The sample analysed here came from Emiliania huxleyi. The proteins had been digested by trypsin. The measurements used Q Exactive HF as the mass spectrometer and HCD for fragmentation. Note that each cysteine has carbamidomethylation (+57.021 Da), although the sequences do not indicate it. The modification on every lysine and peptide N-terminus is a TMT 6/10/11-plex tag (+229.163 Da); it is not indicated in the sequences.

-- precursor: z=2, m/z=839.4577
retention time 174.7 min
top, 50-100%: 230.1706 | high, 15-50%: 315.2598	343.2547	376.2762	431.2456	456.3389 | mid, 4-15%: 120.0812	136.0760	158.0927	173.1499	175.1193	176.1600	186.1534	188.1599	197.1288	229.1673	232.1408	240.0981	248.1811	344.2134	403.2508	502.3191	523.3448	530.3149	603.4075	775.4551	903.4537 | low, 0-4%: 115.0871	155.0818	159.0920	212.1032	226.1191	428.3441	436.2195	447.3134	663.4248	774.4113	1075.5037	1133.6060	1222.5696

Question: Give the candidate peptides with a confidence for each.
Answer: LIFGDESAALAEGR
Confidence: 0.99

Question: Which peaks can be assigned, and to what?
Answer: 120.0812 (imm. F); 158.0927 (y1-NH3); 175.1193 (y1); 230.1706 (intact tag); 232.1408 (y2); 315.2598 (a1); 343.2547 (b1); 428.3441 (a2); 456.3389 (b2); 603.4075 (b3); 774.4113 (y8); 775.4551 (b5); 903.4537 (y9); 1075.5037 (y11); 1133.6060 (b9); 1222.5696 (y12)